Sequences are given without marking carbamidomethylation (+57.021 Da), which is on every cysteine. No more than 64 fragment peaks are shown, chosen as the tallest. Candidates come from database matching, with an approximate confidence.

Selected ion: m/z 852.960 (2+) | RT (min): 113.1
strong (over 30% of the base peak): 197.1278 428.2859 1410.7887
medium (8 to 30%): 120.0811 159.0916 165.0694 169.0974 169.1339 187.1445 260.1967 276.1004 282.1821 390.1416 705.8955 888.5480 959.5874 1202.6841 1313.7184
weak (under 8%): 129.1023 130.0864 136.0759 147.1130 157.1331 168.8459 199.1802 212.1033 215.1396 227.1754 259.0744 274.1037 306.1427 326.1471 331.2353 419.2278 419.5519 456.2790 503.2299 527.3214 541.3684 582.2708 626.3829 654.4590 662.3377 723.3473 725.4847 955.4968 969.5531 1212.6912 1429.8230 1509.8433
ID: M(+15.99)QNLGWAYALIPAIK (prob. 99%)
Mods: oxidation on M1
Explained intensity: 60%
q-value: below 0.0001
From protein: PTS mannose/fructose/sorbose transporter family subunit IID (IGS65_009085, A0AAX1K2R3)
Location: 31-45
Measured neutral mass: 1703.905 Da
Residues the ladder does not order: M1-Q2, G5-W6
Assigned peaks: 147.1130 y1 +K; 260.1967 y2 +I; 331.2353 y3 +A; 428.2859 y4 +P; 541.3684 y5 +I; 654.4590 y6 +L; 725.4847 y7 +A; 888.5480 y8 +Y; 959.5874 y9 +A; 1202.6841 y11 +GW; 1429.8230 y13 +NL; 276.1004 b2 +M(+15.99)Q; 390.1416 b3 +N; 503.2299 b4 +L; 129.1023 y1-H2O; 130.0864 y1-NH3; 212.1033 b2-CH4SO; 259.0744 b2-NH3; 326.1471 b3-CH4SO; 169.0974 internal PA; 199.1802 internal LI-CO; 227.1754 internal LI; 282.1821 internal IPA; 306.1427 internal AYA; 419.2278 internal AYAL; 136.0759 imm. Y; 159.0916 imm. W

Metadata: Sample from Streptococcus mutans serotype C. Conditions of this sample: material: cytoplasmic membrane; medium: Terleckyj defined medium; genotype: sfp deletion. The peptides result from digestion with trypsin. Data were collected on Q Exactive HF.